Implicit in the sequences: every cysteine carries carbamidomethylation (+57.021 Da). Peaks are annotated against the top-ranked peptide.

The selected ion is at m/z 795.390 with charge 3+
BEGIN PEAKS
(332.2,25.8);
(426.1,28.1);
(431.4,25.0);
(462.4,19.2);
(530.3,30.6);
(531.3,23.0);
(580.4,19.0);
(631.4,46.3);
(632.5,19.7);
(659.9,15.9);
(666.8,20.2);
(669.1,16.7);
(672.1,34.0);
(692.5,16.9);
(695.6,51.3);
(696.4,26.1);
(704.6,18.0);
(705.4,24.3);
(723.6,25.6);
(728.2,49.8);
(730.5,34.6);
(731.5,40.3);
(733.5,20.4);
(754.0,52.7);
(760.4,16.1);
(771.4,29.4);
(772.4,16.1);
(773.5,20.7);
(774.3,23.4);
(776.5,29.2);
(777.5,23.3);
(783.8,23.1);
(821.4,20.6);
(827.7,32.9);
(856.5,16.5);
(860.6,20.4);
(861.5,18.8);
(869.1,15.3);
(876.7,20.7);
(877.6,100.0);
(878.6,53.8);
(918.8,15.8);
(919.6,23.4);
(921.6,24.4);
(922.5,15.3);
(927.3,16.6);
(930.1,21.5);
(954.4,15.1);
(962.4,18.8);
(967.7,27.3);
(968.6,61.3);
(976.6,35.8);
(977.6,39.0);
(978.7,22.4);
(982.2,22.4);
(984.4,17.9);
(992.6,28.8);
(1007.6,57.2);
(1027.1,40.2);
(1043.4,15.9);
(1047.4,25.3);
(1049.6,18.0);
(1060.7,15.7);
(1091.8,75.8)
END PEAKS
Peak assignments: y(3) = 332.2 | y(4) = 431.4 | y(5) = 530.3 | y(6) = 631.4 | y(7) = 730.5 | y(8) = 877.6 | y(9) = 976.6 | b(16)^2 = 827.7 | b(19)^2 = 977.6 | b(20)^2 = 1027.1 | b(8)-17 = 771.4 | b(19)-18^2 = 968.6 | a(8) = 760.4 | b(8)-17+i = 772.4 | y(8)+i = 878.6
Suggested sequence: QATAAVM(+15.99)VSMDDTAVFVTVVGQK, possible / QATAAVMVSM(+15.99)DDTAVFVTVVGQK, unlikely
Too few site-determining ions to place the modification firmly.

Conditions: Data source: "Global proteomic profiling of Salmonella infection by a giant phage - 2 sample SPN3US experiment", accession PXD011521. The protein sample was treated with trypsin for digestion. For these measurements the instrument was LTQ Orbitrap Velos. Fragments were measured at unit resolution, so match them within 0.5 m/z.